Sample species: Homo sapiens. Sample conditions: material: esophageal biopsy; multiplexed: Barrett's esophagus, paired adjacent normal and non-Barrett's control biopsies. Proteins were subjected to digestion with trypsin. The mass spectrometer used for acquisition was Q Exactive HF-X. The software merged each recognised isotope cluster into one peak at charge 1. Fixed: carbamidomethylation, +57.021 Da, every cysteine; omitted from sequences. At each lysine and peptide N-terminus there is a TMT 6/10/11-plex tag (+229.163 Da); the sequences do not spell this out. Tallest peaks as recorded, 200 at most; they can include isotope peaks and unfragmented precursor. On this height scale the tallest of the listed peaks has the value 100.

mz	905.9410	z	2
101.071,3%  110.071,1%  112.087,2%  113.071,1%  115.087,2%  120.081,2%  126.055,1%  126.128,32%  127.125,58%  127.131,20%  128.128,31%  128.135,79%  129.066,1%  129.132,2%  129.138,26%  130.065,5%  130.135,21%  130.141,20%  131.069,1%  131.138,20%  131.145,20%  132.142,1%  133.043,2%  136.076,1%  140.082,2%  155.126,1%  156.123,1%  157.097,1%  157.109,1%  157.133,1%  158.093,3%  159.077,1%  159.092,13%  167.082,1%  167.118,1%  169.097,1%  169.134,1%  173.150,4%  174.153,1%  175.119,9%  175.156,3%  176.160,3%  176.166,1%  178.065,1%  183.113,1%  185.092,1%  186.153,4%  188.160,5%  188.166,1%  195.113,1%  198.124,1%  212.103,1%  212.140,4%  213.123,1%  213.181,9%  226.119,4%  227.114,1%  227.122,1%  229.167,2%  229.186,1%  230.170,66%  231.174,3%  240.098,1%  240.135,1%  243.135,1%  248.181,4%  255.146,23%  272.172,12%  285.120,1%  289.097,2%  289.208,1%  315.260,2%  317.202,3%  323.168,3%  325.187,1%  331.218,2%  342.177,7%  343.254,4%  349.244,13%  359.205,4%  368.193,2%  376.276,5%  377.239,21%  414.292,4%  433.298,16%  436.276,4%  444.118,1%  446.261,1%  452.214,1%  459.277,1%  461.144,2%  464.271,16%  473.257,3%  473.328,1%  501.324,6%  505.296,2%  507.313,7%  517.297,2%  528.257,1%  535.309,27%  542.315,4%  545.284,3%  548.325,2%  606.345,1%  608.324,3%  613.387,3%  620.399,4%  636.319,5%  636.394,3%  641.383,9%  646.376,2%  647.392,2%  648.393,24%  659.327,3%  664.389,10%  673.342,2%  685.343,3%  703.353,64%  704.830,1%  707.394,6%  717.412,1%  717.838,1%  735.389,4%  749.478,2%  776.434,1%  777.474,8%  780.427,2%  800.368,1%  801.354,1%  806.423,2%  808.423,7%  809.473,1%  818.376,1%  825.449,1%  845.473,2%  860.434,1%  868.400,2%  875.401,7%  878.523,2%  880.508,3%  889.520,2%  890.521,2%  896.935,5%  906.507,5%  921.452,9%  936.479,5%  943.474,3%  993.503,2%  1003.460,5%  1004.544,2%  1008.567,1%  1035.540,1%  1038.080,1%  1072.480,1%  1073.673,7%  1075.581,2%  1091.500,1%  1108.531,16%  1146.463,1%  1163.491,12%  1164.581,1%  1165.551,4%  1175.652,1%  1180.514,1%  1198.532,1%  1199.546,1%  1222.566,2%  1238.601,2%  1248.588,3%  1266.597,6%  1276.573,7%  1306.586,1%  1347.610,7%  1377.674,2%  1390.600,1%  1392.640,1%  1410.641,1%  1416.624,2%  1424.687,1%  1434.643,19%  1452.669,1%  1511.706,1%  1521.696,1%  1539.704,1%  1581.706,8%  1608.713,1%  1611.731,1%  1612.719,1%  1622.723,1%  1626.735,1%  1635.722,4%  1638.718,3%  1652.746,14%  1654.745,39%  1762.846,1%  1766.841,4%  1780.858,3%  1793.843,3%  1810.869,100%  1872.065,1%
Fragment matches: 175.119 y1 | 272.172 y2 | 359.205 y3 | 545.284 y4 | 703.353 y6 | 818.376 y7 | 875.401 y8 | 1003.460 y9 | 1163.491 y10 | 1276.573 y11 | 1347.610 y12 | 1434.643 y13 | 377.239 b1 | 464.271 b2 | 535.309 b3 | 648.393 b4 | 808.423 b5 | 936.479 b6 | 993.503 b7 | 1108.531 b8 | 1165.551 b9 | 1266.597 b10 | 1452.669 b11 | 1539.704 b12 | 157.109 y1-H2O | 158.093 y1-NH3 | 255.146 y2-NH3 | 342.177 y3-NH3 | 528.257 y4-NH3 | 685.343 y6-H2O | 800.368 y7-H2O | 801.354 y7-NH3 | 1146.463 y10-NH3 | 1416.624 y13-H2O | 446.261 b2-H2O | 517.297 b3-H2O | 1091.500 b8-NH3 | 1248.588 b10-H2O | 1521.696 b12-H2O | 349.244 a1 | 436.276 a2 | 507.313 a3 | 620.399 a4 | 780.427 a5 | 1238.601 a10 | 1424.687 a11 | 1511.706 a12 | 896.935 parent-H2O²⁺ | 1810.869 parent | 157.097 internal SP-CO | 159.077 internal SA | 167.082 internal SP-H2O | 185.092 internal SP | 289.097 internal CQ | 461.144 internal CQGD | 101.071 immonium Q | 112.087 immonium R-NH3 | 120.081 immonium F | 133.043 immonium C(cam) | 159.092 immonium W | 230.170 cleaved tag | 126.128 reporter | 127.125 reporter | 127.131 reporter | 128.128 reporter | 128.135 reporter | 129.132 reporter | 129.138 reporter | 130.135 reporter | 130.141 reporter | 131.138 reporter | 131.145 reporter | 132.142 reporter M+1 | 231.174 cleaved tag M+1
Putative peptide: FSAICQGDGTWSPR, 99%
Elemental formula: C76[13C]4H120N21[15N]O24S | Theoretical neutral mass: 1809.8671 Da | Precursor mass error: +0.2 ppm | Share of listed intensity explained: 73% | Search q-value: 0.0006 | Species: Homo sapiens